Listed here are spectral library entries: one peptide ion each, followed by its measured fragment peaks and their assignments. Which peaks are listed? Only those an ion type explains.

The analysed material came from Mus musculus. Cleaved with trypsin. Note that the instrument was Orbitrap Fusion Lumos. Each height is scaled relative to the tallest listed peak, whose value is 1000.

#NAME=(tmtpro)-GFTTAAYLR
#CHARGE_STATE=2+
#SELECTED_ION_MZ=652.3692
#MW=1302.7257
| Ion m/z | Height | label |
| :-: | :-: | :-: |
| 120.080 | 514 | imm F |
| 136.075 | 674 | imm Y |
| 158.092 | 162 | y1-NH3 |
| 175.118 | 998 | y1 |
| 271.175 | 241 | y2-NH3 |
| 288.202 | 151 | y2 |
| 305.214 | 1000 | cleaved tag |
| 362.235 | 191 | b1 |
| 593.340 | 141 | y5 |
| 610.352 | 124 | b3 |
| 693.385 | 243 | b4-H2O |
| 711.398 | 156 | b4 |
| 782.436 | 263 | b5 |
| 853.473 | 410 | b6 |
//
Match probability: 99%

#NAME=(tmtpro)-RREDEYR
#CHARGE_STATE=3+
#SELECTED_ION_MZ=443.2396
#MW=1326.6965
| Ion m/z | Height | label |
| :-: | :-: | :-: |
| 112.087 | 171 | imm R-NH3 |
| 136.075 | 402 | imm Y |
| 157.108 | 76 | y1-H2O |
| 158.092 | 259 | y1-NH3 |
| 175.119 | 724 | y1 |
| 305.214 | 183 | cleaved tag |
| 309.211 | 80 | b2++ |
| 321.155 | 154 | y2-NH3 |
| 338.182 | 1000 | y2 |
| 449.213 | 137 | y3-H2O |
| 467.224 | 552 | y3 |
| 487.254 | 106 | b5-NH3++ |
| 565.224 | 78 | y4-NH3 |
| 582.250 | 207 | y4 |
| 693.280 | 290 | y5-H2O |
| 711.292 | 264 | y5 |
| 844.455 | 331 | b4-NH3 |
| 850.367 | 94 | y6-NH3 |
| 861.484 | 410 | b4 |
| 867.394 | 98 | y6 |
| 990.525 | 74 | b5 |
| 1327.700 | 456 | precursor |
//
Match probability: 99%